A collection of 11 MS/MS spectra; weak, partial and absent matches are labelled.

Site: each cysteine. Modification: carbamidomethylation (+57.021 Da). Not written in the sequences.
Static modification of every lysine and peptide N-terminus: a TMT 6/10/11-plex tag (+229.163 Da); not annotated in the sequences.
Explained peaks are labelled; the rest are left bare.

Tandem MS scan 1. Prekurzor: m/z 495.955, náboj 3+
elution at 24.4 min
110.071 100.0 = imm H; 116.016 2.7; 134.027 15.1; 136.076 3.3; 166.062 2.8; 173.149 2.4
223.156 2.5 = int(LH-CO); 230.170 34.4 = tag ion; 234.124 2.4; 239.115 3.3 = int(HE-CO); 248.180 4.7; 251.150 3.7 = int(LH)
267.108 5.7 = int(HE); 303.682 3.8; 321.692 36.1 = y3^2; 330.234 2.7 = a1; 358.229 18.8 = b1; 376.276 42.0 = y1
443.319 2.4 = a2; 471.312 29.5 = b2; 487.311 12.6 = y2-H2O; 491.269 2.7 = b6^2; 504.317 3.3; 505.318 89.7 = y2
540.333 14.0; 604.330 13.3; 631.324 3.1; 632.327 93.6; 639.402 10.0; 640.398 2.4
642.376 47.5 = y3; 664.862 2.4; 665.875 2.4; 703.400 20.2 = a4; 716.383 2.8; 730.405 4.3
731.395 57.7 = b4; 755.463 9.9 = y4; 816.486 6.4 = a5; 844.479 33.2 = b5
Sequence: QIEMLHEK, 0.75
Observed mass: 1484.843 Da

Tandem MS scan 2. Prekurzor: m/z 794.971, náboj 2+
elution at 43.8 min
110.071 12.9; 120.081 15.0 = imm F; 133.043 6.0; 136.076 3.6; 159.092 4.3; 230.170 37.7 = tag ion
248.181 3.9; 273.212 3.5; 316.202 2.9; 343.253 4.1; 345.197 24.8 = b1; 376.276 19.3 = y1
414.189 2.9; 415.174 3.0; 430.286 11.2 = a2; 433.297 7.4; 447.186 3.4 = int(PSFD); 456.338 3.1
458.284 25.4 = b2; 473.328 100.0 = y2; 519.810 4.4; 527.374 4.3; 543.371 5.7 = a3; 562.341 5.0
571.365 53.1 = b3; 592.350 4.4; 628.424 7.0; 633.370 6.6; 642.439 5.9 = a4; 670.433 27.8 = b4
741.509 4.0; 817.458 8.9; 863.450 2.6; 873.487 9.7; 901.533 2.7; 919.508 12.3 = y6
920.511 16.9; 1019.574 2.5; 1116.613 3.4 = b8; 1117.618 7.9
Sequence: DILVPSFDPK, 0.99
Mods: only the fixed ones
Observed mass: 1587.927 Da

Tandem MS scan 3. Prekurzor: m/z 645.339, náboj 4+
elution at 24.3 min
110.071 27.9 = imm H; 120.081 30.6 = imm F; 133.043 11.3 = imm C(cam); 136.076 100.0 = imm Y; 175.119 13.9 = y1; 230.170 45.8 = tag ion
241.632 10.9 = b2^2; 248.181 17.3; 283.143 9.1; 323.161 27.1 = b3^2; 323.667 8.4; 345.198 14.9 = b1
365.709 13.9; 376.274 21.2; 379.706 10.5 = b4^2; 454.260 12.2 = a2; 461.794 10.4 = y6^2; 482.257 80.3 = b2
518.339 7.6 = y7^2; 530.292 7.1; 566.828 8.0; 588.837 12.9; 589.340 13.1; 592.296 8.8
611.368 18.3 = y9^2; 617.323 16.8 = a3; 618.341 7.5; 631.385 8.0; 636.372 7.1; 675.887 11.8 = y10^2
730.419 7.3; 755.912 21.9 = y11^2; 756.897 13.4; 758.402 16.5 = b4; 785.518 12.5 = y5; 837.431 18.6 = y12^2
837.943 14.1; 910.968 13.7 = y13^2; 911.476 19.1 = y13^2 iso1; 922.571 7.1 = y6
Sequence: DHYIFYCEGELHGKPVR, 0.99
Mods: only the fixed ones
Observed mass: 2577.327 Da

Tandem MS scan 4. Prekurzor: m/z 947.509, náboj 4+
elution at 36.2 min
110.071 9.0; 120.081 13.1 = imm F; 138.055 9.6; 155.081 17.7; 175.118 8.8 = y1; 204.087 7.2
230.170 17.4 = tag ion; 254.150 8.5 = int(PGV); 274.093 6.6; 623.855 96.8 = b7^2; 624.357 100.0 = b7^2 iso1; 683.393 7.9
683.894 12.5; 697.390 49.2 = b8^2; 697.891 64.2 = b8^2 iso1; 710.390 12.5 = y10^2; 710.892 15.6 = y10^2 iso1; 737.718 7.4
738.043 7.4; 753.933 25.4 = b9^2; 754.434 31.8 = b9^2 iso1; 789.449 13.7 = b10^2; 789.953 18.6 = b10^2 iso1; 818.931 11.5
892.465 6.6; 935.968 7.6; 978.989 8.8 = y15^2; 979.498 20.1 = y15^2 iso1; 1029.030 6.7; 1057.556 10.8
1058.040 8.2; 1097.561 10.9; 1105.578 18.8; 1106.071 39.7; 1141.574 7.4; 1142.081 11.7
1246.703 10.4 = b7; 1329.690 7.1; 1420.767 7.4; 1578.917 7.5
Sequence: KLSENTDFLAPGVSSFTDSNQQESITKR, 0.90
Mods: only the fixed ones
Observed mass: 3786.007 Da

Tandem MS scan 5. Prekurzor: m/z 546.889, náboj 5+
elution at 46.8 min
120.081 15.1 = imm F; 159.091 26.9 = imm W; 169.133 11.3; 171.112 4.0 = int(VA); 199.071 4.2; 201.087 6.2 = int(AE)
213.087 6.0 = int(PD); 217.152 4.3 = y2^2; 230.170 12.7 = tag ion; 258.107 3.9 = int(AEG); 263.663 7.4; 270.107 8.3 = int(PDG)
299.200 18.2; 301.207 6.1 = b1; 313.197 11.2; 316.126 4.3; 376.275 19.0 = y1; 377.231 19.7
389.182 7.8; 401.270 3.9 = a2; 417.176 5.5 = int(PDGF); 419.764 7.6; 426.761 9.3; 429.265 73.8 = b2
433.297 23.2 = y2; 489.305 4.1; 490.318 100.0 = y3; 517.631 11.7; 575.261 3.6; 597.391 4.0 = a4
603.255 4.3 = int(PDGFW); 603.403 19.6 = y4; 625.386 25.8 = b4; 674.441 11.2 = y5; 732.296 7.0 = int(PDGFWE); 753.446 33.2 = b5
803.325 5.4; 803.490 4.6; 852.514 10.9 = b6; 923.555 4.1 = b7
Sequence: AQPVQVAEGSEPDGFWEALGGK, 0.99
Mods: only the fixed ones
Observed mass: 2729.409 Da

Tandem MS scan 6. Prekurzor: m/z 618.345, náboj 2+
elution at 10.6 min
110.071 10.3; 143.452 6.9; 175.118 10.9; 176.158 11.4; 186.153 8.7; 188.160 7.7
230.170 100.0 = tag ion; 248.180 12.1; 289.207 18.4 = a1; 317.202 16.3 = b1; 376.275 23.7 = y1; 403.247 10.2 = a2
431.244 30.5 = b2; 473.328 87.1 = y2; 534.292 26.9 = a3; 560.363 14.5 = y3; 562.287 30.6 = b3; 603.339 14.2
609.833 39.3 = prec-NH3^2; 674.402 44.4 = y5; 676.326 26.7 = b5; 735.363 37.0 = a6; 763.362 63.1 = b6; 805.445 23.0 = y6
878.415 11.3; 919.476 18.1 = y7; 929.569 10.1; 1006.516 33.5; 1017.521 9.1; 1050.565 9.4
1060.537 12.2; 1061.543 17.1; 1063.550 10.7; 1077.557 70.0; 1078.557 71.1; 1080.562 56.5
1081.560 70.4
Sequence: SNMGGSPK, 0.99
Mods: only the fixed ones
Observed mass: 1234.675 Da

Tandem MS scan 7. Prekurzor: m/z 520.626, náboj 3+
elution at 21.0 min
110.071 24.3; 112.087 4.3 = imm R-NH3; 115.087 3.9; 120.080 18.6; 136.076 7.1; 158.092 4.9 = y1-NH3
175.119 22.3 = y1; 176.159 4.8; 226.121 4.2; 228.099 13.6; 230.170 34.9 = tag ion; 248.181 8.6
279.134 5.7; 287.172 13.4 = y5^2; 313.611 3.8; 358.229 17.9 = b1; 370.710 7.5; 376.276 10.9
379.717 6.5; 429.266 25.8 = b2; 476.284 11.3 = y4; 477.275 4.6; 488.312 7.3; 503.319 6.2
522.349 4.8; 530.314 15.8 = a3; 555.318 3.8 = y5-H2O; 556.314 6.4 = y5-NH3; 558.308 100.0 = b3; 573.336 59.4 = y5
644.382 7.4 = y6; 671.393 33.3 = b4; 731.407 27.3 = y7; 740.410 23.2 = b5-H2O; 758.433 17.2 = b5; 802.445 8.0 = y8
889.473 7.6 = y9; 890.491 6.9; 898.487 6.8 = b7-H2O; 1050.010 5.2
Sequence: QAEISASAPTSLR, 0.99
Mods: only the fixed ones
Observed mass: 1558.856 Da

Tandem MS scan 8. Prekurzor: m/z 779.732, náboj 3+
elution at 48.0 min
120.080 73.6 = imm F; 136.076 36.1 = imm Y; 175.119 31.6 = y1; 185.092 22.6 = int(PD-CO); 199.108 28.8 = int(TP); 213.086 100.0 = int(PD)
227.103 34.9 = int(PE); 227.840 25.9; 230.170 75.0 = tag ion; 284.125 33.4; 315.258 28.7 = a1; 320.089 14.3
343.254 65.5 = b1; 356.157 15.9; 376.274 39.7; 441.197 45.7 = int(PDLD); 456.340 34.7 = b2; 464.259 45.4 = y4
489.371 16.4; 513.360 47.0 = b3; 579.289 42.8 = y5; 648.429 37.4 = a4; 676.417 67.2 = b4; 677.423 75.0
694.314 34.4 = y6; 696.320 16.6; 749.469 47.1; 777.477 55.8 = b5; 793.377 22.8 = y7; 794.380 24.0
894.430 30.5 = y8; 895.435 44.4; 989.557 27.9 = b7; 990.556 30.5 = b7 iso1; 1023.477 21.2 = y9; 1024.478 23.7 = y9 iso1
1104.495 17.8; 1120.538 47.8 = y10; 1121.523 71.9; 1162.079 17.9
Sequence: IIGYTPDLDPETVDDAFAR, 0.99
Mods: only the fixed ones
Observed mass: 2336.174 Da

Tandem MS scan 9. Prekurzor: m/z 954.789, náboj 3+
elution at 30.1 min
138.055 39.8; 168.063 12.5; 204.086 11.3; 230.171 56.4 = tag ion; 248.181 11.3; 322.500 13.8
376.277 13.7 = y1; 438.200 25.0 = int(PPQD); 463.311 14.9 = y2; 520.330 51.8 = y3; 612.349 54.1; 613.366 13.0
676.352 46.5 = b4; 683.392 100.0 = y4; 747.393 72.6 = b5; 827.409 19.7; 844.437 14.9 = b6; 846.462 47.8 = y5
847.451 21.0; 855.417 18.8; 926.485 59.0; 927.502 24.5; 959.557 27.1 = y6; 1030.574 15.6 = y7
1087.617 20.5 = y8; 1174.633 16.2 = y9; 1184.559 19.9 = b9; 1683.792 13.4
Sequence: M(+15.99)LADAPPQDPSCCSGALYYGSK, 0.99
Mods: oxidation on M1
Observed mass: 2861.345 Da

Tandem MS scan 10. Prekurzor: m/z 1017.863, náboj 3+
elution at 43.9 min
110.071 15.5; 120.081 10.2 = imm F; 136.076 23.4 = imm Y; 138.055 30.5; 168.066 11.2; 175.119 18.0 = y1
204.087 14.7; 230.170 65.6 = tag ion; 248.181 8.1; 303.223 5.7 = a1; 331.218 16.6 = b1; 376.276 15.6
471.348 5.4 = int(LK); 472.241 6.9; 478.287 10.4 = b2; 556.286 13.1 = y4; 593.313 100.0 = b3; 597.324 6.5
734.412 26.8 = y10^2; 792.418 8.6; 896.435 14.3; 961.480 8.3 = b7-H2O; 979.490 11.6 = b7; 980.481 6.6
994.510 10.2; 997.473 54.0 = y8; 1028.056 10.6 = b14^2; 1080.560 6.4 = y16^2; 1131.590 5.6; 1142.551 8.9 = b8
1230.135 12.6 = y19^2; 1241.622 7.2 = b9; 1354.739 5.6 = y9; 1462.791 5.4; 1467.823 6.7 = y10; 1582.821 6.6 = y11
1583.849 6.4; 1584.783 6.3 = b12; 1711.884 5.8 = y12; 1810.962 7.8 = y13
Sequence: TFDPTTSYVVEDLKPNTEYAFR, 0.99
Mods: only the fixed ones
Observed mass: 3050.567 Da

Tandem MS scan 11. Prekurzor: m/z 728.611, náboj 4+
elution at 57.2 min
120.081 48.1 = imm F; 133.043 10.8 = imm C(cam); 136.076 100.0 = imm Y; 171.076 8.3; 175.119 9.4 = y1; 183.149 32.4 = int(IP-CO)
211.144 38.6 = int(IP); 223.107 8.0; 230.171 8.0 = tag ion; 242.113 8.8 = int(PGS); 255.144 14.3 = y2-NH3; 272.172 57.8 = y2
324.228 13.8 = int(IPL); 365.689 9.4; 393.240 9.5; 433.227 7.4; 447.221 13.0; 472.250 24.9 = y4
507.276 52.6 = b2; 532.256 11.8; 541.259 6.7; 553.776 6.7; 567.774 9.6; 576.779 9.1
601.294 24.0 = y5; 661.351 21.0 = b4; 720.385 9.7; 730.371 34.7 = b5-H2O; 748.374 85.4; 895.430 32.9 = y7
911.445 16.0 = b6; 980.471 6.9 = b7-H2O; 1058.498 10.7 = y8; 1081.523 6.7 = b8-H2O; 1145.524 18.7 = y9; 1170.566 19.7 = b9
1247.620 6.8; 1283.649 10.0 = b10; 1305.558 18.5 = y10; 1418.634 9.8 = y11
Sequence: YNPGSYSTAIPLLCSYFFEAEPR, 0.99
Mods: only the fixed ones
Observed mass: 2910.415 Da

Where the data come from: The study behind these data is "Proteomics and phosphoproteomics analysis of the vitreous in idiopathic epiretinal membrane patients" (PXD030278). The origin of the sample is Homo sapiens. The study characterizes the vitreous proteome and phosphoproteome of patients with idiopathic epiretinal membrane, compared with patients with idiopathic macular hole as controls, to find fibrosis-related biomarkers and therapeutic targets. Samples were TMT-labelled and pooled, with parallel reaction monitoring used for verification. Recorded for this sample: material: vitreous humor. Peptides were produced with trypsin as the protease. The peptide ions were fragmented by HCD; the mass spectrometer was Orbitrap Exploris 480.